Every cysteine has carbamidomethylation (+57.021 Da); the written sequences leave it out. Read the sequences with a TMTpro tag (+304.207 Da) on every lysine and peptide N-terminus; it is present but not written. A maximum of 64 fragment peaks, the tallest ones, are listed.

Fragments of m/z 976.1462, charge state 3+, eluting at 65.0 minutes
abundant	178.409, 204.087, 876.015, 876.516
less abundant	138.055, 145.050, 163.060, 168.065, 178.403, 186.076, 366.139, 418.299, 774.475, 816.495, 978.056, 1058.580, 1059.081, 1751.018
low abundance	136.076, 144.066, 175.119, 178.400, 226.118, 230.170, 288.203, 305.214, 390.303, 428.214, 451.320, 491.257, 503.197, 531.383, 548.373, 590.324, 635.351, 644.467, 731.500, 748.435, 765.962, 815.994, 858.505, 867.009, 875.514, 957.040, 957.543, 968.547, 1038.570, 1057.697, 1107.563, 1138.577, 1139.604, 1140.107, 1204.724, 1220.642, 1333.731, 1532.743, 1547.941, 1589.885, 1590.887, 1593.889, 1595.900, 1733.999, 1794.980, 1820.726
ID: LLLSIN[Glycan:HexNAc2Hex6]VTNTR (fairly high)
Calculated monoisotopic mass: 2925.4124 Da
Share of listed intensity explained: 63%
Protein match: Integrin alpha-3 (ITGA3, P26006)
Precursor neutral mass: 2925.417 Da
Residues whose order the peaks leave open: I5-N6, T8-T10
Annotation:
- y1, 175.119
- y4, 491.257
- y5, 590.324
- b1, 418.299
- b2, 531.383
- b3, 644.467
- b4, 731.500
- b7, 1057.697
- a1, 390.303
- HexNAc fragment oxonium, 138.055
- HexNAc fragment oxonium, 144.066
- HexNAc-2H2O oxonium, 168.065
- HexNAc-H2O oxonium, 186.076
- HexNAc oxonium, 204.087
- HexHexNAc oxonium, 366.139
- Y0^2, 774.475
- Y1^2, 876.015
- Y3^2, 1058.580
- Y4^2, 1139.604
- Y5^2, 1220.642
- Y0, 1547.941
- Y1, 1751.018
- tag ion, 305.214
- Y1^2 13C, 876.516
- Y3^2 13C, 1059.081

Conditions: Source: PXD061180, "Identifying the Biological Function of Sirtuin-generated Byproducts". The specimen is from Homo sapiens. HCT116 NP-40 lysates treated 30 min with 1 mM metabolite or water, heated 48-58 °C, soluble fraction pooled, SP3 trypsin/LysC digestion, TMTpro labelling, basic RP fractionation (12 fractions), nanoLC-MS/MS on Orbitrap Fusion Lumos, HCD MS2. Conditions of this sample: strain: HCT116; material: cell lysate; extract: soluble fraction after 48-58 °C heat gradient; multiplexed treatments: water control, O-acetyl-ADP-ribose, ADP-ribose, nicotinamide, NAD, AMP (1 mM each). Cleavage enzyme: trypsin. For these measurements the instrument was Orbitrap Fusion Lumos and fragmentation was done by HCD.